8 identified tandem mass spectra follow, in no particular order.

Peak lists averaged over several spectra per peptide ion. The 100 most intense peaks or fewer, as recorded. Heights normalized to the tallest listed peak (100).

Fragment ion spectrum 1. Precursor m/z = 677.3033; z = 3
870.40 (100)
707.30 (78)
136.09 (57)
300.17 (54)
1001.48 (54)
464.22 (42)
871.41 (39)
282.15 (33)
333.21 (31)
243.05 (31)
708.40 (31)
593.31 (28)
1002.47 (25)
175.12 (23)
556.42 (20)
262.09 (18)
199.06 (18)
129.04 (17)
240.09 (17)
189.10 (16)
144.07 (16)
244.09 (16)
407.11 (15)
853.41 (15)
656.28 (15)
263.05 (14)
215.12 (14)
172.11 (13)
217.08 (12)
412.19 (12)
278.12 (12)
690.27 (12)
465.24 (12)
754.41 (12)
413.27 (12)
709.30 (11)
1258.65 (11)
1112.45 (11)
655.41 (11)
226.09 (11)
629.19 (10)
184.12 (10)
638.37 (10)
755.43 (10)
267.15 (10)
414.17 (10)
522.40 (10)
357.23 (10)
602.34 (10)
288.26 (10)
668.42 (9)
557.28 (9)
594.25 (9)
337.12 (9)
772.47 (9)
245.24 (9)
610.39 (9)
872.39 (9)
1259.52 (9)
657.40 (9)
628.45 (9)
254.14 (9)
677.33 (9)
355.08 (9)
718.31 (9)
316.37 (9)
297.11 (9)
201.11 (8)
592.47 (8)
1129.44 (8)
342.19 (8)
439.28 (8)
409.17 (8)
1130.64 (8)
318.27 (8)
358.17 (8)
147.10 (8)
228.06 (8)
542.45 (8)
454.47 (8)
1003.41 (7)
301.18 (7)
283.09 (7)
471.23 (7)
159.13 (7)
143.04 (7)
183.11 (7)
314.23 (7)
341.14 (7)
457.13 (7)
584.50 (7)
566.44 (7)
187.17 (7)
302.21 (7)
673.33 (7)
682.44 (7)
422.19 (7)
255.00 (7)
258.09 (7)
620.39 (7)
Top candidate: DTTLNGAVEQMYNEMASR [99%]
Modified residues: none
Share of listed intensity explained: 53%
What each peak is:
immonium Y 136.09
y1 175.12
a2 189.10
b2-H2O 199.06
b2 217.08
y2 262.09
y5++ 297.11
b3-H2O 300.17
b3 318.27
y3 333.21
y4 464.22
y4 13C 465.24
y5 593.31
y5 13C 594.25
b6 602.34
b7-NH3 656.28
b7 673.33
y6-NH3 690.27
y6 707.30
y6 13C 708.40
b8-H2O 754.41
b8 772.47
y7-NH3 853.41
y7 870.40
y7 13C 871.41
y8 1001.48
y8 13C 1002.47
y9-NH3 1112.45
y9 1129.44
y10 1258.65
y10 13C 1259.52

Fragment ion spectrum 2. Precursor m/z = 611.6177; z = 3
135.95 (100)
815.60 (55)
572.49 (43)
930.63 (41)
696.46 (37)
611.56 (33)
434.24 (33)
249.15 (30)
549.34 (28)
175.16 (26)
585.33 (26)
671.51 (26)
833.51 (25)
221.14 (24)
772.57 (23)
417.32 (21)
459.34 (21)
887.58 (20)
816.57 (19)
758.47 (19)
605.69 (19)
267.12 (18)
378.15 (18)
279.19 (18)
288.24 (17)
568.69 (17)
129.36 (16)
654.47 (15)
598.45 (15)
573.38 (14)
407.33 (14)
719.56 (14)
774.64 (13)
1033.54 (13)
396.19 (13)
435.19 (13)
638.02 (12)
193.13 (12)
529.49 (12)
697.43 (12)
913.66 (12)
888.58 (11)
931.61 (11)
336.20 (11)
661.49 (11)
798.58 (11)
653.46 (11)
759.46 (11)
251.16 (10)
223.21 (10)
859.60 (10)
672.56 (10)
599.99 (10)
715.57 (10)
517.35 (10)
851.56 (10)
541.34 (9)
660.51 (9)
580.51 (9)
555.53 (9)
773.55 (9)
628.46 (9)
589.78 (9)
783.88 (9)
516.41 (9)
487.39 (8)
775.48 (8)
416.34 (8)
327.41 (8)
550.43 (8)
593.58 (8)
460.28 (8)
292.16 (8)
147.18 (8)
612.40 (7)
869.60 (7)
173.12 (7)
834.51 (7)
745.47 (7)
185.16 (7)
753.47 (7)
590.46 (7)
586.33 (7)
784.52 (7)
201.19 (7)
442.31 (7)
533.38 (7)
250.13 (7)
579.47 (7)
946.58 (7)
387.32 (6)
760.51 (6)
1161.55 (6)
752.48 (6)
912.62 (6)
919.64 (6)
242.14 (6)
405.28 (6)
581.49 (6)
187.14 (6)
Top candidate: EHEYLQSLHFN[Deamidated]C[Carbamidomethyl]VR [99%]
Modified residues: deamidation on N11 and carbamidomethylation on C12
Share of listed intensity explained: 43%
What each peak is:
immonium Y 135.95
y1 175.16
b2-H2O 249.15
b2 267.12
b3-H2O 378.15
b3 396.19
y3-H2O 416.34
y3-NH3 or y6++ 417.32
y3 434.24
y3 13C 435.19
y8++ 517.35
b4-H2O 541.34
y4 549.34
y4 13C 550.43
y9-H2O++ 572.49
y10++ 638.02
y5 696.46
y5 13C 697.43
y11++ 719.56
y12++ 783.88
y6-H2O 815.60
y6-H2O 13C 816.57
y6 833.51
y6 13C 834.51
b7 887.58
b7 13C 888.58
y7 946.58
y8 1033.54
y9 1161.55

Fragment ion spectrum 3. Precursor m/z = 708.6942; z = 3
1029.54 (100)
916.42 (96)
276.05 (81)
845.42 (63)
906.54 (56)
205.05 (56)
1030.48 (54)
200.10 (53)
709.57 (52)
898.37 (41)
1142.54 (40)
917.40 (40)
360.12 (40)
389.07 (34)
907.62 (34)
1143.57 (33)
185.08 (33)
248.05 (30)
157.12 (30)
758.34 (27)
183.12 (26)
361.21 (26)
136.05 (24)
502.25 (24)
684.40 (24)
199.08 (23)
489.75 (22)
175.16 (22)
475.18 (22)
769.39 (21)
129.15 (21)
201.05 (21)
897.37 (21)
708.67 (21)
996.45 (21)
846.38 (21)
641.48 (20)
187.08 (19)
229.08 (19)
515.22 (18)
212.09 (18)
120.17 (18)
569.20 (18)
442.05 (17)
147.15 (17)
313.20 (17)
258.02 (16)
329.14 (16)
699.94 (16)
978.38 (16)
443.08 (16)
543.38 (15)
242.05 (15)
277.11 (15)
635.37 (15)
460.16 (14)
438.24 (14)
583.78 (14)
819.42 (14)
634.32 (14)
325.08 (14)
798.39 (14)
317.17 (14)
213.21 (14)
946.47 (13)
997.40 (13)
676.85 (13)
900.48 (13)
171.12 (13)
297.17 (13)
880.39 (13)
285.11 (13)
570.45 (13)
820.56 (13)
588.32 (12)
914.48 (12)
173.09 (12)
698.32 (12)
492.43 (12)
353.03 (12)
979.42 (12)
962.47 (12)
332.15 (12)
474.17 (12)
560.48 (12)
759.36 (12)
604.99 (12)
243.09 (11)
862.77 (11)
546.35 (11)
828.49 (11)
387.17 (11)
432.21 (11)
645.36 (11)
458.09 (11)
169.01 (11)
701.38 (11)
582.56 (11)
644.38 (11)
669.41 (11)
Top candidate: ALQSEDISNGLVQSIHDAAR [99%]
Modified residues: none
Share of listed intensity explained: 14%
What each peak is:
y1 175.16
b2 185.08
a3 or y5++ 285.11
b3 313.20
y3 317.17
y4 432.21
y5 569.20
y11++ 583.78
b6 644.38
y13++ 684.40
y7 769.39
y15++ 798.39
y8 897.37
y17++ 906.54
y9 996.45
y9 13C 997.40

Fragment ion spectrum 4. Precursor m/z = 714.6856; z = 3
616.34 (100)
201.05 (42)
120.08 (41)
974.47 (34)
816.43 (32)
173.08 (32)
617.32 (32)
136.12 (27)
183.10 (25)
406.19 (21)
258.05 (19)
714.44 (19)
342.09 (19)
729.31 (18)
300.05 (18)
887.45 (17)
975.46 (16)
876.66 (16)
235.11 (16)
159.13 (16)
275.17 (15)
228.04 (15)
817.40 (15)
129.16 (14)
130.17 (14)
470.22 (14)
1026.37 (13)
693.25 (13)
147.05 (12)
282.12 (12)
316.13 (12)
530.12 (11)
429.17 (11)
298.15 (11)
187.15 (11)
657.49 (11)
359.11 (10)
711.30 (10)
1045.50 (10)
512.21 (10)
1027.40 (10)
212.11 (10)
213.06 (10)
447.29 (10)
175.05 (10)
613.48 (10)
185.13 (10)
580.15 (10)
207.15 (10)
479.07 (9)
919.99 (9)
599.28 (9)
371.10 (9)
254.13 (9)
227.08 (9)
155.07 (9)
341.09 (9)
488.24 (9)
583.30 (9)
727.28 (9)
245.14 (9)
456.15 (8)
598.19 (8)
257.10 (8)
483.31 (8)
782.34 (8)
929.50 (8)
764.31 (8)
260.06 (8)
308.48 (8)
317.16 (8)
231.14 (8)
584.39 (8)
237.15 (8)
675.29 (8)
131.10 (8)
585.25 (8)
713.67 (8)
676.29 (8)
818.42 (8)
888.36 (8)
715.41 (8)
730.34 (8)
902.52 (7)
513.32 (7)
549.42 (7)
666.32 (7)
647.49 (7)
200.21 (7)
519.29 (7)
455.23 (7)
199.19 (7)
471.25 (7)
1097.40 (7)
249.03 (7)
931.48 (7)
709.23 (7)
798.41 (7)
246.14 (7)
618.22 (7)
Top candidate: EAVFTYAEDAASASLPLMQK [99%]
Modified residues: none
Share of listed intensity explained: 51%
From protein: Phenylalanine/tyrosine ammonia-lyase (PAL1, Q8VXG7)
Protein's organism: Zea mays
What each peak is:
immonium F 120.08
immonium Y 136.12
y1 147.05
a2 173.08
b2-H2O 183.10
b2 201.05
y2-H2O 257.10
y2 275.17
b3-H2O 282.12
b3 300.05
y3 406.19
b4-H2O 429.17
b4 447.29
y4 519.29
b10++ 549.42
y5-NH3 599.28
y5 616.34
y5 13C 617.32
b6-H2O 693.25
b6 711.30
y6 729.31
y6 13C 730.34
b7-H2O or b15++ 764.31
b7 782.34
y7 816.43
y7 13C 817.40
y8 887.45
y8 13C 888.36
y9 974.47
y9 13C 975.46
b9 1026.37
b9 13C 1027.40
y10 1045.50
b10 1097.40

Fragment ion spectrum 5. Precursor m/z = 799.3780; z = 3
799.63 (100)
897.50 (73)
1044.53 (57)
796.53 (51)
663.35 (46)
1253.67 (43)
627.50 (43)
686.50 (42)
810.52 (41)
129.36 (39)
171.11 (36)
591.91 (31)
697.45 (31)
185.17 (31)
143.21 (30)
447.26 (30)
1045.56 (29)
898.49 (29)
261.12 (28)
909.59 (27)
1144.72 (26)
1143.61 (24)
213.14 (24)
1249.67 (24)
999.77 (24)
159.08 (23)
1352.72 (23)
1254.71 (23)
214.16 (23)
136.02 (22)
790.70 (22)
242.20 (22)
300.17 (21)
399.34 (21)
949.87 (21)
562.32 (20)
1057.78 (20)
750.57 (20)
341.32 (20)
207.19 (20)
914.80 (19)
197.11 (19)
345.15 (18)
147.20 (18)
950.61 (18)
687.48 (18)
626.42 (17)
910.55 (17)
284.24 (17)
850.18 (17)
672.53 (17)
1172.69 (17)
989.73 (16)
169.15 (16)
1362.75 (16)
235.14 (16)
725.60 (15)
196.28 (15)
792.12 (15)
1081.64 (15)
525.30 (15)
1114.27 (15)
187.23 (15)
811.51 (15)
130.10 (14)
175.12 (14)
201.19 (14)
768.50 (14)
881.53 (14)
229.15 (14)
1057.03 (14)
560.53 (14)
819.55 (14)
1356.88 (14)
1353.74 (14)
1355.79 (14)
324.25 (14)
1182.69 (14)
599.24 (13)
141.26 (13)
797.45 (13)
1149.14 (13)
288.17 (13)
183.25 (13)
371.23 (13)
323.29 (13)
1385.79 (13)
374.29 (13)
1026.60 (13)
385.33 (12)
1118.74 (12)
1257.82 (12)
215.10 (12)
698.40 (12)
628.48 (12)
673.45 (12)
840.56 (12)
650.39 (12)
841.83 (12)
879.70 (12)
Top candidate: APDYLHVIGN[Deamidated]GDVFSFTDWNK [99%]
Modified residues: deamidation on N10
Share of listed intensity explained: 41%
What each peak is:
immonium Y 136.02
a2 141.26
y1 147.20
immonium W 159.08
b2 169.15
y2 261.12
b3 284.24
y3 or b4 447.26
y4 562.32
b12++ 627.50
y5 663.35
b6 697.45
b6 13C 698.40
b14++ 750.57
a7 768.50
b7 796.53
b7 13C 797.45
y6 810.52
y6 13C 811.51
a8 881.53
y7 897.50
y7 13C 898.49
b8 909.59
b8 13C 910.55
y8 1044.53
y8 13C 1045.56
y18++ 1057.03
b10 1081.64
y9 1143.61
b12 1253.67
b12 13C 1254.71
b13 1352.72
b13 13C 1353.74

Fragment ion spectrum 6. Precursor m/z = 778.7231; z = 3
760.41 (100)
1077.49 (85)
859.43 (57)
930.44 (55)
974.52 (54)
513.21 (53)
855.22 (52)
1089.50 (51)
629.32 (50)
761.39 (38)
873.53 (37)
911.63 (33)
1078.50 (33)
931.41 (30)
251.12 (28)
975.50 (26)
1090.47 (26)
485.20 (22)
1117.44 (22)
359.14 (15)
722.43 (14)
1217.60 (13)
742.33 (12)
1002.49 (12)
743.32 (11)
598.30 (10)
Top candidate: DFLHINDFDKDTIMNILNR [99%]
Modified residues: none
Share of listed intensity explained: 68%
What each peak is:
b3-NH3 359.14
a4 485.20
b4 513.21
a5 598.30
y5 629.32
b12-H2O++ or b6-H2O 722.43
y6-H2O 742.33
y6 760.41
y6 13C 761.39
y14++ or b7 855.22
y7 873.53
y15++ 911.63
y8 974.52
y8 13C 975.50
b8 1002.49
y9 1089.50
y9 13C 1090.47
b9 1117.44
y10 1217.60

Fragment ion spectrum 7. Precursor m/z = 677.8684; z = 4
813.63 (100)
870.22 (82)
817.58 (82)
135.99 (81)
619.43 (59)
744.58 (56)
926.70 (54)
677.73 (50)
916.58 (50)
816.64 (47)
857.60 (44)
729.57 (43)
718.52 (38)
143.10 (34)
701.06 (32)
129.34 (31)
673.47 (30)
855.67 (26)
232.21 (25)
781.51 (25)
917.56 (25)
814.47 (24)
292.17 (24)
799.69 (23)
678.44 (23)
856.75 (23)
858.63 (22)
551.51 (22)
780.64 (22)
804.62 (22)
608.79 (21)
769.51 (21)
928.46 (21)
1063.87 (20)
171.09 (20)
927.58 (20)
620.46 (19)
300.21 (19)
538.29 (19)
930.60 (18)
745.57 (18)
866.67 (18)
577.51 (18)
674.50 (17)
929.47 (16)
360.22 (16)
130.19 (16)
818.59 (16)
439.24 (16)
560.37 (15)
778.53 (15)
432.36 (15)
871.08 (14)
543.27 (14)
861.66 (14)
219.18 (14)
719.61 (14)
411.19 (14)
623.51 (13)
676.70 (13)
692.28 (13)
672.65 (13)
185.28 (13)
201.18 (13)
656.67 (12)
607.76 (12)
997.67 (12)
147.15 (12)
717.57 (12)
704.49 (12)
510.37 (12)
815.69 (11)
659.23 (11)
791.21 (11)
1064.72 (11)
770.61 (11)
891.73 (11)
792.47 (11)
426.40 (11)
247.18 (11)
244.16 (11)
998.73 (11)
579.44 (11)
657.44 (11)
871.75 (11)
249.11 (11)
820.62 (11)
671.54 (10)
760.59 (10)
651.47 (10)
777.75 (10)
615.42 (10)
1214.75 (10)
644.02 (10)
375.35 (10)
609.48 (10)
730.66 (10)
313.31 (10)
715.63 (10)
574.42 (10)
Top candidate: EALHQAQEGHLWGPALILALQLGDK [98%]
Modified residues: none
Share of listed intensity explained: 32%
What each peak is:
y1 147.15
b2 201.18
y2-H2O 244.16
y4 432.36
b10++ 551.51
y5 560.37
b5 579.44
y6 673.47
y6 13C 674.50
b12++ 701.06
b13++ 729.57
y7 744.58
y7 13C 745.57
b7 778.53
y15++ or b15-H2O++ 804.62
b15++ 813.63
b23+++ 816.64
y8 857.60
y8 13C 858.63
b16++ 870.22
b17++ 926.70
b11 1214.75

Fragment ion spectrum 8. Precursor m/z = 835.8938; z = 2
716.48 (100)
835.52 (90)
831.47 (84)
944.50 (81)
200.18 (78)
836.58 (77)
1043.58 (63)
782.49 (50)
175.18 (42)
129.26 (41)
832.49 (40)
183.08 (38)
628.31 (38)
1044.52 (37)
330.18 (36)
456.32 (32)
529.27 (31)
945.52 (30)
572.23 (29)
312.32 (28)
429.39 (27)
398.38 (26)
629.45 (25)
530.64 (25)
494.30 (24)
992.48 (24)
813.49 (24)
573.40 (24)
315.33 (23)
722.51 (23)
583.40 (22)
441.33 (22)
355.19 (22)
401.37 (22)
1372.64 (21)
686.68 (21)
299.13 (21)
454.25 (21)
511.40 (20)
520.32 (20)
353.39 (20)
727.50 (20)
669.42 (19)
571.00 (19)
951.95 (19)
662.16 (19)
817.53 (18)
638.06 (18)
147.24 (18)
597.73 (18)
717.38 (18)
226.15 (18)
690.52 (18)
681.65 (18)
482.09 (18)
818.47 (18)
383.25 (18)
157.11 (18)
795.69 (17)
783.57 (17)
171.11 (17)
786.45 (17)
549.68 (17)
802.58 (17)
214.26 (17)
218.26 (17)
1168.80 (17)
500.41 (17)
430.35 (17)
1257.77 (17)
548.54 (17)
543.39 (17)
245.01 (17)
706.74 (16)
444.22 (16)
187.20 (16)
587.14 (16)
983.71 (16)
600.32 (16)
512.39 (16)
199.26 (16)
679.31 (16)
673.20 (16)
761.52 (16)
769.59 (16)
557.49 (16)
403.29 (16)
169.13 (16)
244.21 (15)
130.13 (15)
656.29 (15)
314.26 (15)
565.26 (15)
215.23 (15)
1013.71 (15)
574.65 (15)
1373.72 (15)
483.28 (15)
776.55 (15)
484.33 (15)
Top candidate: AQVDDVVIN[Deamidated]GSMEHR [99%]
Modified residues: deamidation on N9
Share of listed intensity explained: 35%
What each peak is:
y1 175.18
b2-NH3 183.08
b2 200.18
b3 299.13
y2 312.32
y3 441.33
b5 529.27
y4 572.23
a6 600.32
b6 628.31
y6 716.48
y6 13C 717.38
b7 727.50
y7 831.47
y7 13C 832.49
y8 944.50
y8 13C 945.52
y9 1043.58
y9 13C 1044.52
y11 1257.77
y12 1372.64
y12 13C 1373.72

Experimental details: The sample was sourced from Zea mays. Which fragmentation method? HCD. Fragments were measured at unit resolution, so match them within 0.5 m/z.